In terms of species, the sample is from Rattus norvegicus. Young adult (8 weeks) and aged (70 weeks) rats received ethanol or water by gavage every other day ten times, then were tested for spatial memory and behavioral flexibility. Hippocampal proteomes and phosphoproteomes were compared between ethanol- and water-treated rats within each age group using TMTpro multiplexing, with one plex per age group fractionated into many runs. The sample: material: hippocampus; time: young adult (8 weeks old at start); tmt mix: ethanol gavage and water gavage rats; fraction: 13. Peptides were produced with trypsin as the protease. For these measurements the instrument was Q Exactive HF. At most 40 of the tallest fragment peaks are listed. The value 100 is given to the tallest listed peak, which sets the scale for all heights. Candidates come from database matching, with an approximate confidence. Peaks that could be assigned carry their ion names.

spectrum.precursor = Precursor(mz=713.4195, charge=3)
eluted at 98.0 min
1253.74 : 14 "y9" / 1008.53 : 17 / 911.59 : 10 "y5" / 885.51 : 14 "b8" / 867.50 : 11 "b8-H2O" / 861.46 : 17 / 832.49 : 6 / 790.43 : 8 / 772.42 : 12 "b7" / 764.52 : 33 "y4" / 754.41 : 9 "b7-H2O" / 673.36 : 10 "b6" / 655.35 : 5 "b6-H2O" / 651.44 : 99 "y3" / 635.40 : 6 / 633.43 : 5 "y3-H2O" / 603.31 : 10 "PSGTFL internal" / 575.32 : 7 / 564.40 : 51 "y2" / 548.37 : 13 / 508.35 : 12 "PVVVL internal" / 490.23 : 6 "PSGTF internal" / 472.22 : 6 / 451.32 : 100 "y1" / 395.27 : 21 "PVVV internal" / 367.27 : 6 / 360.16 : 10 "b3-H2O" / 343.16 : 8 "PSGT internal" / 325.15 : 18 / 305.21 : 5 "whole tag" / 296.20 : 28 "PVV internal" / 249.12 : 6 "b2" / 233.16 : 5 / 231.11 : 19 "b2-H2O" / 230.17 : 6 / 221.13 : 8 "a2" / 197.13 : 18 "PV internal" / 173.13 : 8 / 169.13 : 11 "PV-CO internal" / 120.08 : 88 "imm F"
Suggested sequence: FTEPVVVLPSGTFLSLK(tmtpro)
Conf.: 99%
PTMs: a TMTpro tag on K17
Chemical formula: C96[13C]7H165N19[15N]2O27
Calculated mass: 2137.2359 Da
Intensity explained: 84%
Cleavages seen: 9 of 16
From protein: Syntaxin binding protein 5L (Stxbp5l, D3ZU84)
Location: 876-892
Species: Rattus norvegicus
Measured neutral mass: 2137.237 Da
Order not shown by the fragments: F1-T2, E3-V6, P9-T12